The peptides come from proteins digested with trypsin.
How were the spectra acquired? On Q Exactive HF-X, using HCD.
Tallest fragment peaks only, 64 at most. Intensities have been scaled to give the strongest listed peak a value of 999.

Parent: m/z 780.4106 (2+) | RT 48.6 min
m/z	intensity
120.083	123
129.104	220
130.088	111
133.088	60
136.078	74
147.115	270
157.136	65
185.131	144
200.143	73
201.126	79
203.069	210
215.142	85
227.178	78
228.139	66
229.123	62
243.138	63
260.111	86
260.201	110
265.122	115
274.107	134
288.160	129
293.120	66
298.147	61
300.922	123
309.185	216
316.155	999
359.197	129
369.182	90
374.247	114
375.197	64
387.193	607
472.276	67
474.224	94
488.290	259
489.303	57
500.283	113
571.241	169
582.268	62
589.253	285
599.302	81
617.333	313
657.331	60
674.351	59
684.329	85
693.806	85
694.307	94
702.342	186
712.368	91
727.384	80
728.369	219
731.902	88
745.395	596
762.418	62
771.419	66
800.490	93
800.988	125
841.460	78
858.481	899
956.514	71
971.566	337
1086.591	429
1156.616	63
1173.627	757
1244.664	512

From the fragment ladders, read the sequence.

Precursor at m/z 780.4106 and 2+, hence neutral mass 1558.807 Da.

y series, C-terminal end first, starting from the mass of water plus a proton (19.018):
y1 147.115: +128.097 = K
y2 260.201: +113.086 = L/I
y3 374.247: +114.046 = N
y4 488.290: +114.043 = N
y5 617.333: +129.043 = E
y6 745.395: +128.062 = Q
y7 858.481: +113.086 = L/I
y8 971.566: +113.085 = L/I
y9 1086.591: +115.025 = D
y10 1173.627: +87.036 = S
y11 1244.664: +71.037 = A
From the final y ion to the whole peptide (MH+): 315.15 = an unresolved gap

b ladder as read from the N-terminus, with a proton (1.007) as the base:
b2 203.069: +202.062 = a mass that would fit A + M, or D + S
b3 316.155: +113.086 = L/I
b4 387.193: +71.038 = A
b5 474.224: +87.031 = S
b6 589.253: +115.029 = D
b7 702.342: +113.089 = L/I

The steps fix (202.062 Da)LASDLLQENNLK, where a mass stands for residues that they leave open. L is written for L/I.

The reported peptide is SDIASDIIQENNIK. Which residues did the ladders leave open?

202.062: SD, 202.059 by calculation
Its calculated mass is 1558.784 Da, and the precursor gives 1558.807.

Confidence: very strong
Fragment assignments: {"147.12": "y1", "260.20": "y2", "374.25": "y3", "488.29": "y4", "617.33": "y5", "745.40": "y6", "858.48": "y7", "971.57": "y8", "1086.59": "y9", "1173.63": "y10", "1244.66": "y11", "203.07": "b2", "316.16": "b3", "387.19": "b4", "474.22": "b5", "589.25": "b6", "702.34": "b7", "129.10": "y1-H2O", "130.09": "y1-NH3", "727.38": "y6-H2O", "728.37": "y6-NH3", "841.46": "y7-NH3", "298.15": "b3-H2O", "369.18": "b4-H2O", "571.24": "b6-H2O", "684.33": "b7-H2O", "288.16": "a3", "359.20": "a4", "157.14": "internal IA-CO", "185.13": "internal IA", "200.14": "internal NI-CO", "201.13": "internal DI-CO", "227.18": "internal II", "228.14": "internal NI", "229.12": "internal DI", "274.11": "internal ASD"}